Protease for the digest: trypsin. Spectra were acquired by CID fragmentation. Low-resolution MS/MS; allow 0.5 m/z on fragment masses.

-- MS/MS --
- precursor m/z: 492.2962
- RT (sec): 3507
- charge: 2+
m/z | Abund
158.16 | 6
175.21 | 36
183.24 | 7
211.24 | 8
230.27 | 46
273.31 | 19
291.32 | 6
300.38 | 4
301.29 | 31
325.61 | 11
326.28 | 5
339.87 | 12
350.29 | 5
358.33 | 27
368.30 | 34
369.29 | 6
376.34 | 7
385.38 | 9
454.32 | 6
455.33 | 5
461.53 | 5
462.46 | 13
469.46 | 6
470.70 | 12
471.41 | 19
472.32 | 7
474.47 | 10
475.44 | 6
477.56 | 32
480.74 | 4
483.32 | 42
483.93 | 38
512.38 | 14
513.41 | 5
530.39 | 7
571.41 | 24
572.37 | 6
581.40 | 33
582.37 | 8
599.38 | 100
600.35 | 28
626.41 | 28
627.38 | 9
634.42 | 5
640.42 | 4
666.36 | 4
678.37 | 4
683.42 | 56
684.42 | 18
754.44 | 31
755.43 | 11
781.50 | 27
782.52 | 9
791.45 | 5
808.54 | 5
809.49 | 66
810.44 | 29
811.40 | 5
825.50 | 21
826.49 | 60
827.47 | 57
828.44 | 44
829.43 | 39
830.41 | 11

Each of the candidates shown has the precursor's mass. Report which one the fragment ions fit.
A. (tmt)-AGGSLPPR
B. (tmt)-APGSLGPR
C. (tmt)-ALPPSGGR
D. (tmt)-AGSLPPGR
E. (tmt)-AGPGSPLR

Candidate E. Matched b and y ions: 7 for A, 5 for B, 5 for C, 6 for D and 11 for E.

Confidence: secure
Fragment ions:
175.21 → y1
385.38 → y3
626.41 → y6
683.42 → y7
301.29 → b1
358.33 → b2
512.38 → b4
599.38 → b5
809.49 → b7
158.16 → y1-NH3
368.30 → y3-NH3
454.32 → y4-H2O
666.36 → y7-NH3
581.40 → b5-H2O
678.37 → b6-H2O
791.45 → b7-H2O
273.31 → a1
571.41 → a5
781.50 → a7
483.32 → parent-H2O^2+
369.29 → y3-NH3 M+1
513.41 → b4 M+1
582.37 → b5-H2O M+1
600.35 → b5 M+1
627.38 → y6 M+1
684.42 → y7 M+1
810.44 → b7 M+1